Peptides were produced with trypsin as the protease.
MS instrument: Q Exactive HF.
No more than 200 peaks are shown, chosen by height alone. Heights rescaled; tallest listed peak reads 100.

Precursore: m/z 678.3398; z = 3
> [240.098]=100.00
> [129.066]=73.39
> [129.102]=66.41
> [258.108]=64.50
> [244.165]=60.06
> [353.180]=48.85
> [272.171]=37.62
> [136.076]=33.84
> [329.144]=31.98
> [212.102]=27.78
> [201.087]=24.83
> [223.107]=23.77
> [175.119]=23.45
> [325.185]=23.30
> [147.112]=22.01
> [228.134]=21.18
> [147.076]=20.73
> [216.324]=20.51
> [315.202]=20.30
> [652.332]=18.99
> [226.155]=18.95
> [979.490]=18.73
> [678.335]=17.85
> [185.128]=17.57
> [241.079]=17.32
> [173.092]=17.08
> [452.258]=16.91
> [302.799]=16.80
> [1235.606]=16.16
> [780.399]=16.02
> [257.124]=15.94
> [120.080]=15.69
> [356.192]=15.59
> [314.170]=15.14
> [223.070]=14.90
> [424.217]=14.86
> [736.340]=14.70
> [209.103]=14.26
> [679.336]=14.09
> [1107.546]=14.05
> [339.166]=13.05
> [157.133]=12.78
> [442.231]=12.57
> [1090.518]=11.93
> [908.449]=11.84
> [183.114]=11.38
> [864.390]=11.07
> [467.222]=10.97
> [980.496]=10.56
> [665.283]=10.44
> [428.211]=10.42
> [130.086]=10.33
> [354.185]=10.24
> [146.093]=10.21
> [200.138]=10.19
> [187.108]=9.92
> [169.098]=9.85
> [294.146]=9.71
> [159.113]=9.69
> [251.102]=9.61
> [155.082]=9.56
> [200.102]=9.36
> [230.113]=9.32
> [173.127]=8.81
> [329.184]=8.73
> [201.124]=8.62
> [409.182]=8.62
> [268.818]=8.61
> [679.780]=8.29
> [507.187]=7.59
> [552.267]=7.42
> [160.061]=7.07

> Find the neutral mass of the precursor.
The value is 2031.998 Da, the product of (m/z − 1.00728) and 3.

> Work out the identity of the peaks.
- y1 +K, 147.112
- y2 +P, 244.165
- y3 +A, 315.202
- y4 +H, 452.258
- y6 +AE, 652.332
- y7 +Q, 780.399
- y8 +Q, 908.449
- y9 +A, 979.490
- y10 +Q, 1107.546
- y11 +Q, 1235.606
- b2 +EQ, 258.108
- b4 +LA, 442.231
- y1-H2O, 129.102
- y1-NH3, 130.086
- y2-H2O, 226.155
- y10-NH3, 1090.518
- b2-H2O, 240.098
- b2-NH3, 241.079
- b3-H2O, 353.180
- b4-H2O, 424.217
- a2, 230.113
- prec³⁺, 678.335
- int(LAE), 314.170
- int(AEQ), 329.144
- int(QVQ), 356.192
- int(AEHA), 409.182
- int(AEQV), 428.211
- b3-H2O M+1, 354.185
- y9 M+1, 980.496

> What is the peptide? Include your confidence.
EQLAEQVQQAQQAEHAPK (near certain, 99%)

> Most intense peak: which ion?
m/z 240.098: b2-H2O, the first 2 residues (EQ), charge 1+ after loss of water.